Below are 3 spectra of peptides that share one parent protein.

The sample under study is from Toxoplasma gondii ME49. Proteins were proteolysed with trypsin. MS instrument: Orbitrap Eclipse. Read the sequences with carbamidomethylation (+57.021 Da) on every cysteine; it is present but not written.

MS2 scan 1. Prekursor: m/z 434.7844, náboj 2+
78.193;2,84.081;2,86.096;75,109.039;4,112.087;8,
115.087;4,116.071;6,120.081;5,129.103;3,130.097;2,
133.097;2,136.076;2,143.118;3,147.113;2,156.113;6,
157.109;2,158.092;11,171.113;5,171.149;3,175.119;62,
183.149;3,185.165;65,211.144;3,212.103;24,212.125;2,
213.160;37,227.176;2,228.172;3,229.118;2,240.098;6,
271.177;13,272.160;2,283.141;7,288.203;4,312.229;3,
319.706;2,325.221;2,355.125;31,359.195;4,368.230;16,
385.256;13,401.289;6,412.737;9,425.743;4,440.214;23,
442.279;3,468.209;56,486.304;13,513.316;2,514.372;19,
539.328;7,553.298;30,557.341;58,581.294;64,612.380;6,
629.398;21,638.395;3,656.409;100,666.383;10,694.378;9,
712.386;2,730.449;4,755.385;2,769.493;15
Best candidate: VLVATPLR (high, 99%)
Ion assignments: {"86.096": "immonium L/I", "112.087": "immonium R-NH3", "143.118": "int(VA-CO)", "157.109": "y1-H2O", "158.092": "y1-NH3", "171.113": "int(VA)", "175.119": "y1", "183.149": "int(PL-CO)", "185.165": "a2", "211.144": "int(PL)", "213.160": "b2", "271.177": "y2-NH3", "272.160": "int(VAT)", "288.203": "y2", "312.229": "b3", "319.706": "y6-H2O++", "368.230": "y3-NH3", "385.256": "y3", "486.304": "y4", "539.328": "y5-H2O", "557.341": "y5", "638.395": "y6-H2O", "656.409": "y6", "769.493": "y7"}

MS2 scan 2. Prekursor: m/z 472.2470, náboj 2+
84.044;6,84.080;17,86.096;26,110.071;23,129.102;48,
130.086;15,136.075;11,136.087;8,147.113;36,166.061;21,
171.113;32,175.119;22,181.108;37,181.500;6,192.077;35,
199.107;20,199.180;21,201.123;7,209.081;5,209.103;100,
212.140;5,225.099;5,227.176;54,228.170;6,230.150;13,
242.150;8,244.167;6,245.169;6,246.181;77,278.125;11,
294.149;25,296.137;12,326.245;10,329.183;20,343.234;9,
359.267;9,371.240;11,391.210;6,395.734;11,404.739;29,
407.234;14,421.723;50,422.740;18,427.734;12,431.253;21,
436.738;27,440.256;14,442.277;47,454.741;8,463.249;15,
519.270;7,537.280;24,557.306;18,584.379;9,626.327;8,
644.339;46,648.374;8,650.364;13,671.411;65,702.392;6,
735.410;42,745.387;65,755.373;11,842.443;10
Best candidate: TPTSDAPVR (high, 99%)
Ion assignments: {"171.113": "a2", "175.119": "y1", "199.107": "b2", "371.240": "y3", "421.723": "y8++", "442.277": "y4", "463.249": "precursor-H2O++", "557.306": "y5", "626.327": "y6-H2O", "644.339": "y6", "745.387": "y7", "842.443": "y8"}

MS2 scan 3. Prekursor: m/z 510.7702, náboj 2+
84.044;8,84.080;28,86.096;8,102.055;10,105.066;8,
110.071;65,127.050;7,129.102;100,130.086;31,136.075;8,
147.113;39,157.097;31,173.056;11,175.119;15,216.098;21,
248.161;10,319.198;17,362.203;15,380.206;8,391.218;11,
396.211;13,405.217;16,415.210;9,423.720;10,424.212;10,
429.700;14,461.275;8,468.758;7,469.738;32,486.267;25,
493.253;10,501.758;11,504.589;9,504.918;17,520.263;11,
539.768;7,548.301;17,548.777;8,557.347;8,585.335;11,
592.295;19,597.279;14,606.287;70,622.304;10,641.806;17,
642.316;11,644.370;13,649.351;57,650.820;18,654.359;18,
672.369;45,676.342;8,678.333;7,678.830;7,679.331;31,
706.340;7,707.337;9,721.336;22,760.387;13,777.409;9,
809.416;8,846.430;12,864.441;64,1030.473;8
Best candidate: GVSQTSVGSAK (high, 99%)
Ion assignments: {"84.044": "immonium Q-NH3", "84.080": "immonium K-NH3", "129.102": "a2", "130.086": "y1-NH3", "147.113": "y1", "157.097": "b2", "216.098": "int(GSA)", "362.203": "y4", "380.206": "y8-H2O++", "423.720": "y9-H2O++", "424.212": "y9-NH3++", "461.275": "y5", "501.758": "precursor-H2O++", "548.301": "y6", "649.351": "y7", "760.387": "y8-NH3", "777.409": "y8", "846.430": "y9-H2O", "864.441": "y9"}

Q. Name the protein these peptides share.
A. Ribosomal RNA-processing protein 14/surfeit locus protein 6 C-terminal domain-containing protein (TGME49_316350, A0A125YJ32).

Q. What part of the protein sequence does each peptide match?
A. TPTSDAPVR (5-13), VLVATPLR (126-133), GVSQTSVGSAK (165-175).

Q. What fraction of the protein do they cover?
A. 28 of 391 residues (7%).